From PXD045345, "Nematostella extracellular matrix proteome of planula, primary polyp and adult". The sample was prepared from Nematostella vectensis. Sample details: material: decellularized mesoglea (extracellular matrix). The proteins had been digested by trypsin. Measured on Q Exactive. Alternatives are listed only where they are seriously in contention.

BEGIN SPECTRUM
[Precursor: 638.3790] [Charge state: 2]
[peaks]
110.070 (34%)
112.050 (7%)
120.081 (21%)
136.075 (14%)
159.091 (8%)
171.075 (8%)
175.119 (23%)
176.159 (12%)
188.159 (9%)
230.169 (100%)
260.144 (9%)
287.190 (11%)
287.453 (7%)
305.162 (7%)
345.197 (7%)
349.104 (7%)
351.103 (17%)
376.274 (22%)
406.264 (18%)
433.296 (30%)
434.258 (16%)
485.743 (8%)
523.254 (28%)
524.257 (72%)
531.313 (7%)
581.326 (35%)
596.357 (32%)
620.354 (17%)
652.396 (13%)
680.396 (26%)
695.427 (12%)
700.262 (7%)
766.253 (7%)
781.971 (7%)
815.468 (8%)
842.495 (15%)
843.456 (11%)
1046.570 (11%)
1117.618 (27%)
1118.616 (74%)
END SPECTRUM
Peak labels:
- imm F, 120.08
- imm Y, 136.08
- intact tag, 230.17
- b1, 287.19
- y1, 376.27
- a2, 406.26
- y2, 433.30
- b2, 434.26
- b3, 581.33
- y3, 596.36
- a4, 652.40
- b4, 680.40
- y4, 695.43
- a5, 815.47
- y5, 842.50
- b5, 843.46
Plausible peptides:
  [TMT6plex]-GFFVYGK[TMT6plex] (very strong)
Theoretical neutral mass: 1274.7429 Da
Cleavages seen: 6 of 6
Source protein: Enoyl-CoA hydratase (NEMVEDRAFT_v1g195800, A7T5A3)
Location: 279-285
Species: Nematostella vectensis
Neutral mass: 1274.743 Da
Order not shown by the fragments: none